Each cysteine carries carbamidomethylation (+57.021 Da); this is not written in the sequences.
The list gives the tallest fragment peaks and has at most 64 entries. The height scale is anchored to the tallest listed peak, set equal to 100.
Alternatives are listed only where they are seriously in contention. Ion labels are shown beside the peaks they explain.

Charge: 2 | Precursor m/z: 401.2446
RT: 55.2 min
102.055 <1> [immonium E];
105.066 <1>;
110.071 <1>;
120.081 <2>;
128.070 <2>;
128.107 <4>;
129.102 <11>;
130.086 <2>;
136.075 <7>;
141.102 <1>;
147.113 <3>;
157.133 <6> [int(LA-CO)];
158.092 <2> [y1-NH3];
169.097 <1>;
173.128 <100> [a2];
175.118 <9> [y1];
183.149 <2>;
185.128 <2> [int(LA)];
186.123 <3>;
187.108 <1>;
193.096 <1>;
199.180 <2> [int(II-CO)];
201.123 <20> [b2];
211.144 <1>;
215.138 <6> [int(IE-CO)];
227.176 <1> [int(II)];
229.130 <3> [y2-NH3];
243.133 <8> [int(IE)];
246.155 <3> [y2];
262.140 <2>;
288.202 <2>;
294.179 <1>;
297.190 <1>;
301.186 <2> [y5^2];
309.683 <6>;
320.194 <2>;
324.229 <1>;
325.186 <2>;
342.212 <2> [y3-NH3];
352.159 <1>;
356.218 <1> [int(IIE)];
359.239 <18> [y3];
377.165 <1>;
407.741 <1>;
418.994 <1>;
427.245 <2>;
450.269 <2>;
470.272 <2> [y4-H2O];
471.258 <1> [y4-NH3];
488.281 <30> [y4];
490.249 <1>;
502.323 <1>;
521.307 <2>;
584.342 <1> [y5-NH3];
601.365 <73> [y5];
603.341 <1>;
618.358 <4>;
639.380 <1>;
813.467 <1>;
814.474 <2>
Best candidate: SIIELAR
Assignment confidence: 0.99
Runners-up: none found
Modified residues: none
Formula: C35H64N10O11
Calculated mass: 800.4756 Da
Mass error: -1.2 ppm
Matched intensity: 78%
Bonds covered: 5 of 6
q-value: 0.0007
Observed mass: 800.475 Da
Stretches of unproven order: S1-I2

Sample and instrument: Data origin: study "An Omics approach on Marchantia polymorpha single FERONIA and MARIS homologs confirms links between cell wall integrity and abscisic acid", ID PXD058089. Sample source (organism): Marchantia polymorpha. Sample conditions: run type: fraction series; material: thallus with rhizoids; pooled conditions: Tak-1, Tak-2, Mpfer-1, Mpmri-1; extract: strong cation exchange fractionation; fraction: SCX fraction 7. The digesting enzyme was trypsin. The measurements used Q Exactive Plus as the mass spectrometer and HCD for fragmentation.